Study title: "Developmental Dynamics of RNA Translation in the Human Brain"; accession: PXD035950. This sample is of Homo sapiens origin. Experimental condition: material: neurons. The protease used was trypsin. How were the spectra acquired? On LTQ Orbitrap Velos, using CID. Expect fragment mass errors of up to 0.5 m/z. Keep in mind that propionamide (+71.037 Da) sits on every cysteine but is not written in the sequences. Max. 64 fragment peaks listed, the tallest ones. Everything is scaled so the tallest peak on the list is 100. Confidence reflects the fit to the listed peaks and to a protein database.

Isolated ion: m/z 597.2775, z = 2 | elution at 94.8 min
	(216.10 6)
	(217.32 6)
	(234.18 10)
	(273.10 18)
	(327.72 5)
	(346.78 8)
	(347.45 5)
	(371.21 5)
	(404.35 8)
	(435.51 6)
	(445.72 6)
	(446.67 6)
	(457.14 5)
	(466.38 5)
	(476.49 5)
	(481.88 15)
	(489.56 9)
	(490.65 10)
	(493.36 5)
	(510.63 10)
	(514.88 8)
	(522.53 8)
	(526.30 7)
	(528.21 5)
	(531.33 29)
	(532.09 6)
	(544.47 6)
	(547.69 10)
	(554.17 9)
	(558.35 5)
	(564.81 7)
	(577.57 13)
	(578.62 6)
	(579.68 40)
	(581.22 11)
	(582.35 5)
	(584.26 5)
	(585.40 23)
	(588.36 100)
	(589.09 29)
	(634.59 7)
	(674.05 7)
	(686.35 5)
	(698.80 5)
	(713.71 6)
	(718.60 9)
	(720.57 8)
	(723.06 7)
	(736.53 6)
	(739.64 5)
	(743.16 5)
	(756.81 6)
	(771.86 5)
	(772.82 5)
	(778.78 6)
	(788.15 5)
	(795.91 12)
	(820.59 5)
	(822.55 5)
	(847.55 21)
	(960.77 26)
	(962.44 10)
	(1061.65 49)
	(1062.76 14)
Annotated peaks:
234.18	y2
347.45	y3
476.49	y4
720.57	y6
718.60	b6
847.55	b7
960.77	b8
1061.65	b9
217.32	y2-NH3
588.36	precursor-H2O^2+
1062.76	b9 iso1
ID: DPFNPFELTN
Conf.: high
Other possibilities: nothing close
Modified residues: none
Monoisotopic mass: 1192.5401 Da
Explained intensity: 35%
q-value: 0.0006
Source protein: Dipeptidyl peptidase 1 (CTSC, P53634)
Residues: 395-404
Taxon: Homo sapiens
Measured neutral mass: 1192.540 Da
Specificity: one end was not made by the enzyme
Order not shown by the fragments: D1-N4, P5-F6